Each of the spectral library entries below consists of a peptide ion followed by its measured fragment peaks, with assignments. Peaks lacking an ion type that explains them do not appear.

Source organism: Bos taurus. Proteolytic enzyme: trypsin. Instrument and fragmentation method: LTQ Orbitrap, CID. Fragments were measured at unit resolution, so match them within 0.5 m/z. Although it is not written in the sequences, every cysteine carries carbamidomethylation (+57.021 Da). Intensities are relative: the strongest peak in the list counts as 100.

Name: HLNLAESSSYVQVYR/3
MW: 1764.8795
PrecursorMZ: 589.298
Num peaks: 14
338.21 59 y2
437.33 30 y3
543.07 61 b10-H2O^2
547.27 25 y4-H2O
548.30 25 y4-NH3
549.24 28 b5
661.40 19 b6-NH3
664.65 74 y5
678.53 33 b6
705.90 20 b13-H2O^2
715.14 100 b13^2
758.59 44 y13^2
796.48 60 b14^2
827.65 23 y6
ID confidence: strong

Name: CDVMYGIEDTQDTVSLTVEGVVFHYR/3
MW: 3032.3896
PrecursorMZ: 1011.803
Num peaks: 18
375.15 10 b3
506.38 3 b4
622.46 3 y4
669.35 6 b5
839.35 7 b7
840.44 3 b7 iso1
877.41 5 y7
968.59 3 b8
976.34 10 y17^2
1033.82 3 y18^2
1089.45 18 y19-H2O^2 or y19-NH3^2
1098.10 40 y19^2
1154.70 8 y20^2
1183.12 55 y21^2
1184.42 11 b10
1265.03 100 y22^2
1330.27 20 y23^2
1380.10 11 y24^2
ID confidence: very strong